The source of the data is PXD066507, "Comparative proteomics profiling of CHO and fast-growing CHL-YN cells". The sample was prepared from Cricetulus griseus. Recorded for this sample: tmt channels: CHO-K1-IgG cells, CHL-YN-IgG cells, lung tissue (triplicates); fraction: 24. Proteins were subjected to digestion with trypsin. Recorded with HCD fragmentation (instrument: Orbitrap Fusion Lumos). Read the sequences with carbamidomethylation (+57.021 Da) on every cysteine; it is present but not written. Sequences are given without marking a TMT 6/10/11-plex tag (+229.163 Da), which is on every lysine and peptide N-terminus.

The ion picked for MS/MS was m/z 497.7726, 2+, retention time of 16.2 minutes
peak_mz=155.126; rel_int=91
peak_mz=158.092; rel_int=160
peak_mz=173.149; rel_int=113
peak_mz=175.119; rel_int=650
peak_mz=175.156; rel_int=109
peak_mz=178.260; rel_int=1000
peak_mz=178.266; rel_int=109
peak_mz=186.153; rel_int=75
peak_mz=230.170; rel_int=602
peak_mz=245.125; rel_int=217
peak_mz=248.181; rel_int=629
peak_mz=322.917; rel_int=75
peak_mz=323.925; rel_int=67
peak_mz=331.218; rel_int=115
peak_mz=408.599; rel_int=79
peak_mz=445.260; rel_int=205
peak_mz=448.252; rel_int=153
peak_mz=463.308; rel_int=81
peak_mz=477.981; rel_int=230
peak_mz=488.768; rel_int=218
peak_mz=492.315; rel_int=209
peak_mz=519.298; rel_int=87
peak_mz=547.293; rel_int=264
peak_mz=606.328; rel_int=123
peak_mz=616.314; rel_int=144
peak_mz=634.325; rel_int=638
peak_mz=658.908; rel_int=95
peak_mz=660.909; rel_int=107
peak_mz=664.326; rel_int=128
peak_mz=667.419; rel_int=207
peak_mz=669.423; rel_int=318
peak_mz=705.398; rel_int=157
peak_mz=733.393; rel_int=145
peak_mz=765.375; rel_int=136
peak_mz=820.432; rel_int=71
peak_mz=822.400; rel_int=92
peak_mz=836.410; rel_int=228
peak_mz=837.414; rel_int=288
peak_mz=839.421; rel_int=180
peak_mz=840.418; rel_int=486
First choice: TSESVSR (prob. 95%)
Mods: only the fixed ones
Formula: C37[13C]4H72N11[15N]O16
Calculated monoisotopic mass: 993.5294 Da
Precursor error: +1.3 ppm
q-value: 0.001
Neutral mass: 993.531 Da
Residues whose order the peaks leave open: S2-E3
Peaks accounted for: 175.119 -> y1, 448.252 -> y4, 664.326 -> y6, 331.218 -> b1, 547.293 -> b3, 634.325 -> b4, 733.393 -> b5, 820.432 -> b6, 158.092 -> y1-NH3, 245.125 -> y2-NH3, 616.314 -> b4-H2O, 519.298 -> a3, 606.328 -> a4, 705.398 -> a5, 488.768 -> precursor-H2O 2+, 230.170 -> intact tag